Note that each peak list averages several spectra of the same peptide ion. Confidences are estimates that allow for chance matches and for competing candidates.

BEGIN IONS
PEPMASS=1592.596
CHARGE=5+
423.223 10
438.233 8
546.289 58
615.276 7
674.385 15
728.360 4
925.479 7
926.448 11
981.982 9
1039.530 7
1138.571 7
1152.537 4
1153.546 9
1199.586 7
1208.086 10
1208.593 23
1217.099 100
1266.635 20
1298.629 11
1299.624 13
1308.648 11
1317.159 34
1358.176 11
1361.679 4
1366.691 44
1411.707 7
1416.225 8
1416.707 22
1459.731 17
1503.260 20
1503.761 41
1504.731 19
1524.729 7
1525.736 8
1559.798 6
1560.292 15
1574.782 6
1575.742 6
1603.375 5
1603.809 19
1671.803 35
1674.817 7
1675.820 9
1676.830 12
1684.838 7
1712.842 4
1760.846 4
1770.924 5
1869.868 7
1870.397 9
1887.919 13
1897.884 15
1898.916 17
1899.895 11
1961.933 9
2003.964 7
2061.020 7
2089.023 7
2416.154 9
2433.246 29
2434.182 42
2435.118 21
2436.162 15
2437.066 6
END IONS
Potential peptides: {"STSGGTAALGCLVKDYFPEPVTVSWNSGALTSGVHTFPAVLQSSGLYSLSSVVTVPSSSLGTQTYIC[Carbamidomethyl]NVNHKPSNTK": 0.90}
Intensity explained: 70%; Bonds covered: 21 of 76; Residues whose order the peaks leave open: S1-D15, P18-E19, P20-L46, Y47-S48, P56-L60, G61-Q63, C67-V69, N70-H71, P73-K77
Identified fragments: {"y5": 546.289, "y6": 674.385, "y8": 925.479, "y11": 1298.629, "y12": 1411.707, "y13": 1574.782, "y14": 1675.820, "y17": 1961.933, "y22 2+": 1217.099, "y23 2+": 1266.635, "y24 2+": 1317.159, "y25 2+": 1366.691, "y26 2+": 1416.225, "y27 2+": 1459.731, "y28 2+": 1503.260, "y29 2+": 1559.798, "y31 2+": 1684.838, "b15": 1361.679, "b16": 1524.729, "b17": 1671.803, "b19": 1897.884, "y16-NH3": 1887.919, "y22-NH3": 2416.154, "y22-H2O 2+": 1208.086, "y22-NH3 2+": 1208.593, "y24-NH3 2+": 1308.648, "y25-NH3 2+": 1358.176, "b8-H2O": 615.276, "b9-H2O": 728.360, "int(PEPV)": 423.223, "y11 iso1": 1299.624, "y26 2+ iso1": 1416.707, "y28 2+ iso1": 1503.761, "b16 iso1": 1525.736, "y29 2+ iso1": 1560.292, "y14 iso1": 1676.830, "b19 iso1": 1898.916, "b19 iso2": 1899.895}

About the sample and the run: Tandem mass spectra were obtained by HCD.